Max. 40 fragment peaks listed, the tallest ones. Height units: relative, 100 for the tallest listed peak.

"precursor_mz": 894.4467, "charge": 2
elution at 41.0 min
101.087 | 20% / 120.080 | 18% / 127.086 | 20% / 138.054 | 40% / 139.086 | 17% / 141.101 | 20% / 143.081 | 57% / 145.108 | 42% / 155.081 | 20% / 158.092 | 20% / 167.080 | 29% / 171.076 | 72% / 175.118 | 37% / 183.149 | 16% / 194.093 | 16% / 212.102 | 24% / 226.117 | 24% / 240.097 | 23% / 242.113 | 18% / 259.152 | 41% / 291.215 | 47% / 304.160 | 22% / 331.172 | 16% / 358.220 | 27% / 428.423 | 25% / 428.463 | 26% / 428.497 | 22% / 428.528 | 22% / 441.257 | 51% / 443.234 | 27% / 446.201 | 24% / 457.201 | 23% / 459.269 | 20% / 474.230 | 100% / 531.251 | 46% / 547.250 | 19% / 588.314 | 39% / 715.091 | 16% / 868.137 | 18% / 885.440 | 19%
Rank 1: (+144.10)-NVTELNEPLSNEER
ID confidence: near certain
Modified residues: an iTRAQ 4-plex tag on the N-terminus
Molecular formula: C71[13C]3H122N21[15N]O29
Precursor mass error: -1.7 ppm
Bonds covered: 7 of 13
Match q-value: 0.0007
Species: Homo sapiens
Observed mass: 1786.879 Da
Residues whose order the peaks leave open: L5-S10, N11-E12
Identified fragments: 145.108 = whole tag; 158.092 = y1-NH3+; 175.118 = y1+; 259.152 = b1+; 304.160 = y2+; 358.220 = b2+; 441.257 = b3-H2O+; 459.269 = b3+; 547.250 = y4+; 588.314 = b4+; 885.440 = p-H2O++

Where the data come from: The sample material stems from Homo sapiens. Recorded for this sample: material: brain vessel tissue; groups in itraq mix: control and three intracranial aneurysm subgroups (pooled). The enzyme used for digestion was trypsin. Instrument and fragmentation method: LTQ Orbitrap, HCD.